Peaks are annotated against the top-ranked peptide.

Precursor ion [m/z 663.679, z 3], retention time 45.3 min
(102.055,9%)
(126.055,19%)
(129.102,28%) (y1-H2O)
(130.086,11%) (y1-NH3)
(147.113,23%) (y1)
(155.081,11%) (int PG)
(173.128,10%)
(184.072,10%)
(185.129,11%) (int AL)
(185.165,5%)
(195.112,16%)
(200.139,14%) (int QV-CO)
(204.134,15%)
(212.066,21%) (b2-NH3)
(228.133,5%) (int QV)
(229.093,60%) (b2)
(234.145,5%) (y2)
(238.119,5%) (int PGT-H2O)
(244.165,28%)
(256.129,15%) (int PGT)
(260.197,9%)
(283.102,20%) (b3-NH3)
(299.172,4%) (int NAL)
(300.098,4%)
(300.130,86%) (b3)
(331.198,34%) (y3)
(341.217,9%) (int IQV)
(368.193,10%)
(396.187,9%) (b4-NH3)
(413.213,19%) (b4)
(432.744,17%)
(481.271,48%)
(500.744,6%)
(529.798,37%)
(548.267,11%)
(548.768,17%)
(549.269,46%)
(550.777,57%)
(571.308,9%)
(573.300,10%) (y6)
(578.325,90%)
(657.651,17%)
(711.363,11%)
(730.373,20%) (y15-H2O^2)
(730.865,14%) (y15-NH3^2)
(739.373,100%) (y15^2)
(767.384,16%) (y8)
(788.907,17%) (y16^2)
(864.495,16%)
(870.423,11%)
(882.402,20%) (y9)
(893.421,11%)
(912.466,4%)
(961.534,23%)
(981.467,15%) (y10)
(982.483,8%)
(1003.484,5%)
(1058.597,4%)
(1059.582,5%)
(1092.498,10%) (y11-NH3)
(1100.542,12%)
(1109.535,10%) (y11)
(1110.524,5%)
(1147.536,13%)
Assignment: NNALVPGTIQVN[Deamidated]GHGGQPSK (high, 99%)
Calculated mass: 1988.0076 Da
From protein: PH-interacting protein (PHIP, Q8WWQ0)
Position in protein: 1614-1633
Organism: Homo sapiens
Order not shown by the fragments: P6-I9, G13-H14, G15-Q17

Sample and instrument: Taxonomy: Homo sapiens. Conditions of this sample: method: Q Exactive, LC-MS/MS. Digest: trypsin. Fragmentation method: HCD.